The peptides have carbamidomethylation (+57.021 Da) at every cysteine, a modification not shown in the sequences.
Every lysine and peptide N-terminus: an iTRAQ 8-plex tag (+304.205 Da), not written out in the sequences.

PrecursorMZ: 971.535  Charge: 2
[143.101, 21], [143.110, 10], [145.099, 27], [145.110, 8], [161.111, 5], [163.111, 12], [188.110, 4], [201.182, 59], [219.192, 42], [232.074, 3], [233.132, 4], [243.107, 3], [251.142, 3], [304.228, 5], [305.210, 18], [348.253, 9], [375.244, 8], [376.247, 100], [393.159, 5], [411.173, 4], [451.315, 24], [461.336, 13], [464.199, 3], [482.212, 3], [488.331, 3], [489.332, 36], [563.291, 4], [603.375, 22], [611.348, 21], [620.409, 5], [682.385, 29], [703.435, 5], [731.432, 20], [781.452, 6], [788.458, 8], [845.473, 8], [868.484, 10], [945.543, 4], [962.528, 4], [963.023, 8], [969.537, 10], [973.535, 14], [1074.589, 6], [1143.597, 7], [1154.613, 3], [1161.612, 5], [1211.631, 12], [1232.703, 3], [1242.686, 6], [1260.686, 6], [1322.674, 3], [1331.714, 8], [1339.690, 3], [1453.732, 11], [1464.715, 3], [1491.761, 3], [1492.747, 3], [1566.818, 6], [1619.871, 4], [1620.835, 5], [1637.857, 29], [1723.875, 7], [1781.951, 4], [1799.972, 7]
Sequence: AINQGGQTSVACK - almost certain, 99%
PTMs: only the fixed ones
Theoretical neutral mass: 1941.0563 Da
Explained intensity: 59%
Bond coverage: 12 of 12
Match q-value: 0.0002
Observed mass: 1941.055 Da
Annotated peaks:
232.074 int(AC)
243.107 int(NQ)
305.210 cleaved tag
348.253 a1
376.247 b1
451.315 y1
461.336 a2
489.332 b2
603.375 b3
611.348 y2
682.385 y3
703.435 a4
731.432 b4
781.452 y4
788.458 b5
845.473 b6
868.484 y5
945.543 a7
962.528 precursor-H2O++
963.023 precursor-NH3++
969.537 y6
973.535 b7
1074.589 b8
1143.597 b9-H2O
1154.613 y8
1161.612 b9
1211.631 y9
1260.686 b10
1322.674 y10-NH3
1331.714 b11
1339.690 y10
1453.732 y11
1491.761 b12
1566.818 y12

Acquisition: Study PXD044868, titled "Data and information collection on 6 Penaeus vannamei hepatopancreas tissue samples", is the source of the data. Sample source (organism): Penaeus vannamei. Recorded for this sample: material: hepatopancreas; treatment: white spot syndrome virus infection; time: 12 h post infection. The proteins underwent trypsin digestion. Spectrometer: Q Exactive HF.